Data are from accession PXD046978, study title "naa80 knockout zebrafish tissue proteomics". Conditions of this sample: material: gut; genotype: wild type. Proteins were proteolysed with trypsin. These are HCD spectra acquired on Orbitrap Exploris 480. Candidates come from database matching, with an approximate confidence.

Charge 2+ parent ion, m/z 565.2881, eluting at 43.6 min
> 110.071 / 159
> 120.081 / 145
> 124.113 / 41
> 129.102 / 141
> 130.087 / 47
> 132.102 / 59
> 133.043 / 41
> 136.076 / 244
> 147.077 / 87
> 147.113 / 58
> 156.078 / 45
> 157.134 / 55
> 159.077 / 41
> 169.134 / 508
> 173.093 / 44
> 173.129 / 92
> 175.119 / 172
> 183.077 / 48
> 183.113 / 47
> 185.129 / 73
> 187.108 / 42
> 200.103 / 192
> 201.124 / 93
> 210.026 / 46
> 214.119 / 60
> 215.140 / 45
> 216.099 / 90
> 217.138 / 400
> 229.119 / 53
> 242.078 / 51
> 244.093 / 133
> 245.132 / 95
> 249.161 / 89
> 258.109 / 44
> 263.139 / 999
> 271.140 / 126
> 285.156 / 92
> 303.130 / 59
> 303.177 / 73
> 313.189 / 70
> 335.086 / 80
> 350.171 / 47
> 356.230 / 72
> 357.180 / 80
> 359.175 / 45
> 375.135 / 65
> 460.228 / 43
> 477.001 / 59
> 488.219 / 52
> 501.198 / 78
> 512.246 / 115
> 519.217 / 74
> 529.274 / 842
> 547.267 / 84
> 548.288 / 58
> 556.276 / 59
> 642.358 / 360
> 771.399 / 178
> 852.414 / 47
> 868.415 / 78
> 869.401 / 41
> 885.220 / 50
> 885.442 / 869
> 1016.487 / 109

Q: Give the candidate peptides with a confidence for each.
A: LMNELPQER
Probability: 0.99

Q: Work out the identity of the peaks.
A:
* 175.119 = y1
* 217.138 = a2
* 245.132 = b2
* 357.180 = internal NEL
* 359.175 = b3
* 375.135 = internal MNE
* 488.219 = b4
* 512.246 = y4-NH3
* 529.274 = y4
* 642.358 = y5
* 771.399 = y6
* 868.415 = y7-NH3
* 885.442 = y7
* 1016.487 = y8

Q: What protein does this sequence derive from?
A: Long-chain specific acyl-CoA dehydrogenase, mitochondrial (acadl, Q7ZYX3), residues 296 to 304.

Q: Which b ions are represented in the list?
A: b2, b3 and b4.